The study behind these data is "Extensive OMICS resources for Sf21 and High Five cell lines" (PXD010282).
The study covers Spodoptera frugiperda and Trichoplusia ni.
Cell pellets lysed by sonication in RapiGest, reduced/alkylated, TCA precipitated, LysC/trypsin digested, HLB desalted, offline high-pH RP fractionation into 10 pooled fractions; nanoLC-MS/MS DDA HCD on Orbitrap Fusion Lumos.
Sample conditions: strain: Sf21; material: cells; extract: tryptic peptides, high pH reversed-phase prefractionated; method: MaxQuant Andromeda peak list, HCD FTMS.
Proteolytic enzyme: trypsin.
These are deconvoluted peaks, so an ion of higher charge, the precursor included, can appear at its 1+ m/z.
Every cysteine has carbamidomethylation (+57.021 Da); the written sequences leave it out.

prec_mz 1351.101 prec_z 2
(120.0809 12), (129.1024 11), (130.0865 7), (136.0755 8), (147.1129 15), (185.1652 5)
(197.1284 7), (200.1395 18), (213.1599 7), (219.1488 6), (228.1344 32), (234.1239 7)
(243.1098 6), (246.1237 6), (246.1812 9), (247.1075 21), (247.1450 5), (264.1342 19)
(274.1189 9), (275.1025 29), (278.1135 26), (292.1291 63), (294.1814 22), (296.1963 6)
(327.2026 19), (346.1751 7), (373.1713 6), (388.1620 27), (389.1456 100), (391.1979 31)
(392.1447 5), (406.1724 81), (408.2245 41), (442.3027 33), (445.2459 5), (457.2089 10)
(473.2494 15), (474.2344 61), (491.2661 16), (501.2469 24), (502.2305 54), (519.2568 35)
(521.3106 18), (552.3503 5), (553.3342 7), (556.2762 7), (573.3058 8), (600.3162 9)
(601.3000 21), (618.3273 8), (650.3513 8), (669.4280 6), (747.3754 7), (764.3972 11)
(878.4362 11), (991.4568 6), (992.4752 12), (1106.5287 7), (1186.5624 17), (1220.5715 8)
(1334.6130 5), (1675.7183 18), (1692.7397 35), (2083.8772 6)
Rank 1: QYNIVFEDPTCNNNNNNEINFK
Confidence: very strong
Not ruled out: n/a
Mods: only the fixed ones
Elemental formula: C115H169N33O41S
Monoisotopic mass: 2700.1874 Da
Matched intensity: 76%
Bond coverage: 15 of 21
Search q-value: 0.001
Observed mass: 2700.187 Da
Matched peaks:
m/z 147.1129: y(1)+
m/z 294.1814: y(2)+
m/z 408.2245: y(3)+
m/z 521.3106: y(4)+
m/z 650.3513: y(5)+
m/z 764.3972: y(6)+
m/z 878.4362: y(7)+
m/z 992.4752: y(8)+
m/z 1220.5715: y(10)+
m/z 1334.6130: y(11)+
m/z 1692.7397: y(14)+
m/z 2083.8772: y(17)+
m/z 292.1291: b(2)+
m/z 406.1724: b(3)+
m/z 519.2568: b(4)+
m/z 618.3273: b(5)+
m/z 129.1024: y(1)-H2O+
m/z 130.0865: y(1)-NH3+
m/z 391.1979: y(3)-NH3+
m/z 1675.7183: y(14)-NH3+
m/z 274.1189: b(2)-H2O+
m/z 275.1025: b(2)-NH3+
m/z 388.1620: b(3)-H2O+
m/z 389.1456: b(3)-NH3+
m/z 501.2469: b(4)-H2O+
m/z 502.2305: b(4)-NH3+
m/z 600.3162: b(5)-H2O+
m/z 601.3000: b(5)-NH3+
m/z 991.4568: b(8)-H2O+
m/z 264.1342: a(2)+
m/z 185.1652: internal IV-CO
m/z 200.1395: internal NI-CO
m/z 213.1599: internal IV
m/z 219.1488: internal VF-CO
m/z 228.1344: internal NI
m/z 247.1450: internal VF
m/z 278.1135: internal YN
m/z 327.2026: internal NIV
m/z 392.1447: internal FED
m/z 120.0809: immonium F
m/z 136.0755: immonium Y